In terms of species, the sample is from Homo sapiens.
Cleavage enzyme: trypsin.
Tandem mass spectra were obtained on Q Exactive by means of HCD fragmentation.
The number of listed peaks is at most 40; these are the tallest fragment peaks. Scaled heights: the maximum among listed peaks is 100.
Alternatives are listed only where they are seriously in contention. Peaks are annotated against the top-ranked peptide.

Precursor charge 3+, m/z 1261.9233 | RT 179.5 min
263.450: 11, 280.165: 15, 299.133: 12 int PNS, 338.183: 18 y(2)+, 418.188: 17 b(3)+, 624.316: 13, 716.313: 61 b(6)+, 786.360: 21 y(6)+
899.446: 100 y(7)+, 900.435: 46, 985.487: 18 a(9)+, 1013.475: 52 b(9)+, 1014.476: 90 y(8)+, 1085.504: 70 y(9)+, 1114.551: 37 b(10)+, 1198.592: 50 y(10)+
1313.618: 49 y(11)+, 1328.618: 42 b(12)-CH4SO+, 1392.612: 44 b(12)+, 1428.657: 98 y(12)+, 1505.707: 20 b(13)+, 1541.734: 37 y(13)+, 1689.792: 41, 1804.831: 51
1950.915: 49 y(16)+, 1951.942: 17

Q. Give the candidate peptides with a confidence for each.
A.
#1 RM(ox)NPNSPSITYDISQLFDFIDDLADLSC(mmts)LVYR | 0.99

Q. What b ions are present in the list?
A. b3, b6, b9, b10, b12 and b13.

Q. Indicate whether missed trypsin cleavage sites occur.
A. It contains 1, located after R1.

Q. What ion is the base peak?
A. The ion y(7)+ gives the peak at m/z 899.446; it corresponds to the last 7 residues (LSCLVYR), charge 1+.